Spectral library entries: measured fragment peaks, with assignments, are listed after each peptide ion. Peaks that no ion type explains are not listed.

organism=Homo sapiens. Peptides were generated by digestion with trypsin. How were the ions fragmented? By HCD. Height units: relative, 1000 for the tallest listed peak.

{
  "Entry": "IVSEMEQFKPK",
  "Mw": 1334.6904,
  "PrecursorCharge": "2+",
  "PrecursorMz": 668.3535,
  "data": [[120.081,33,"immonium F"],[129.103,272,"y1-H2O"],[130.087,83,"y1-NH3"],[147.113,247,"y1"],[185.165,756,"a2"],[213.160,280,"b2"],[226.155,148,"y2-H2O"],[244.166,1000,"y2"],[300.192,30,"b3"],[372.261,131,"y3"],[389.148,38,"MEQ internal"],[404.228,32,"QFK internal"],[519.332,36,"y4"],[647.390,40,"y5"],[776.434,104,"y6"],[907.474,169,"y7"],[1036.513,114,"y8"],[1123.545,608,"y9"],[1222.622,41,"y10"]]
}
Match confidence: high, 99%

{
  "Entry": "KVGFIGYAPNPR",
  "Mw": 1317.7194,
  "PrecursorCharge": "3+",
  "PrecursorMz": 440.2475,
  "data": [[120.081,201,"immonium F"],[129.103,101,"VG-CO internal"],[136.076,612,"immonium Y"],[157.097,28,"VG internal"],[175.119,86,"y1"],[184.108,26,"PN-CO internal"],[193.097,53,"GY-CO internal"],[212.103,91,"PN internal"],[221.092,36,"GY internal"],[242.136,35,"y4++"],[255.145,130,"y2-NH3"],[272.172,199,"y2"],[304.165,51,"VGF internal"],[318.183,22,"GFI internal"],[369.187,42,"y3-NH3"],[375.201,43,"GFIG internal"],[386.215,107,"y3"],[404.265,33,"a4"],[432.261,92,"b4"],[466.240,40,"y4-NH3"],[483.268,1000,"y4"],[517.349,33,"a5"],[545.346,33,"b5"],[554.306,209,"y5"],[574.372,53,"a6"],[602.368,285,"b6"],[717.369,62,"y6"],[737.434,55,"a7"],[765.430,183,"b7"],[774.391,75,"y7"],[836.471,21,"b8"]]
}
Match confidence: high, 99%